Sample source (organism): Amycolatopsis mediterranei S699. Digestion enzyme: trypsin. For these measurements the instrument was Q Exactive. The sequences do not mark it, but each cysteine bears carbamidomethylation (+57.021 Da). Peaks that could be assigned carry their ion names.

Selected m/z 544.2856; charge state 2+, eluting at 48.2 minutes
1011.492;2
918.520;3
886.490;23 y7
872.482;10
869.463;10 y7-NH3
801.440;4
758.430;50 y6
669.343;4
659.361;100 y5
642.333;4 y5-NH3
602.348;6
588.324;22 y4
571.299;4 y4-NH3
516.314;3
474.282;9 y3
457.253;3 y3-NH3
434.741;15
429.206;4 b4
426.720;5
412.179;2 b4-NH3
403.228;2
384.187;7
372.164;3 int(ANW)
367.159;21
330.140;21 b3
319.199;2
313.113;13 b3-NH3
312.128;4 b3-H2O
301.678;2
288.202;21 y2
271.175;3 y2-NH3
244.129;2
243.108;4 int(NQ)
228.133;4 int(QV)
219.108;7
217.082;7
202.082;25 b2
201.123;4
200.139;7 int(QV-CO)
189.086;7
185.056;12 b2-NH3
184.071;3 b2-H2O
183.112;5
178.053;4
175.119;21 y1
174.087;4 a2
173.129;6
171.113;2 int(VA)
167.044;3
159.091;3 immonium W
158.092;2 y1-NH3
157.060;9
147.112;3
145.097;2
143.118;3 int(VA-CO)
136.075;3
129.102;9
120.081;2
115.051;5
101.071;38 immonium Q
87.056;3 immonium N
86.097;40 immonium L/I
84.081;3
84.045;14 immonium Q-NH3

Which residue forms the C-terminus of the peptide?
Arginine, i.e. R.

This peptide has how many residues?
9 amino acid residues.

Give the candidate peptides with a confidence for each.
SNQVANWLR (confident)

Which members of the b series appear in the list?
b2, b3 and b4.

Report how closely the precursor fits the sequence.
Theoretical m/z = 544.2858, thus error = -0.4 ppm.

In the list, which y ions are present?
y1, y2, y3, y4, y5, y6 and y7.

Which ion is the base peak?
Ion: y5. m/z: 659.361. Corresponds to the last 5 residues (ANWLR), charge 1+.